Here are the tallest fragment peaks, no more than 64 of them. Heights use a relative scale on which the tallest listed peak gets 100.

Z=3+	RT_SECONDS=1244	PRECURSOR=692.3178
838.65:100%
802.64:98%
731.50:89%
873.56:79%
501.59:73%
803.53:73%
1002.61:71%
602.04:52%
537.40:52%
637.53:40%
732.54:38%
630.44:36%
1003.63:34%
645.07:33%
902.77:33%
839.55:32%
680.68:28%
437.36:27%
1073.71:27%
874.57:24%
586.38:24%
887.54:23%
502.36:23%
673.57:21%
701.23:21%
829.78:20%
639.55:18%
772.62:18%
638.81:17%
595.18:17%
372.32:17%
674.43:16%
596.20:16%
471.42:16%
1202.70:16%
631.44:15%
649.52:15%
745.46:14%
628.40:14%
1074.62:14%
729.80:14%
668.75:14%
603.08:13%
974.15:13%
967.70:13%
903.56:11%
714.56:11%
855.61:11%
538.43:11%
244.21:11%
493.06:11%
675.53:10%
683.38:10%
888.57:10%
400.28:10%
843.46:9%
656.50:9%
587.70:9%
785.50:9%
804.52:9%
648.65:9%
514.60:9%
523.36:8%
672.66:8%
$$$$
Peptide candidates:
1. AAEKADDADDAEAATEEKPK (prob. 99%)
Mods: none
Elemental formula: C84H135N23O38
Theoretical neutral mass: 2073.9338 Da
Precursor mass error: -1.1 ppm
Explained intensity: 65%
Residues whose order the peaks leave open: D7-A8, A11-E12, E16-K20
Annotation: 244.21: y2 or a3, 372.32: y3 or a4, 400.28: b4, 437.36: y8++, 471.42: b5, 501.59: y4 or b10++, 537.40: y10++ or b11++, 586.38: b6, 595.18: y11++, 602.04: b12++, 628.40: b13-H2O++, 630.44: y5, 631.44: y5 13C, 637.53: b13++, 645.07: y18+++, 683.38: b7-H2O, 714.56: b15-H2O++ or y6-NH3, 731.50: y6, 732.54: y6 13C, 745.46: y14++, 772.62: b8, 785.50: y7-NH3, 802.64: y7, 838.65: y16++, 843.46: b17-H2O++, 855.61: y8-H2O, 873.56: y8, 874.57: y8 13C, 887.54: b9, 888.57: b9 13C, 902.77: y17++, 1073.71: y10, 1074.62: y10 13C, 1202.70: b12

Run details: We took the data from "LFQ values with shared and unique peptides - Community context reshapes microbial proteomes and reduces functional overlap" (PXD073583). Cell pellets sonicated, proteins separated by SDS-PAGE with in-gel digestion, or S-Trap plus basic pH reversed-phase fractionation for pairwise pellets; supernatants enriched with StrataClean beads then gel. C18 nanoLC, CID data-dependent MS/MS on LTQ Orbitrap, Velos Pro or Elite. Experimental condition: medium: YCFA medium. Proteins were subjected to digestion with trypsin. Fragmented using CID. Fragment masses are of low resolution, good to about 0.5 m/z.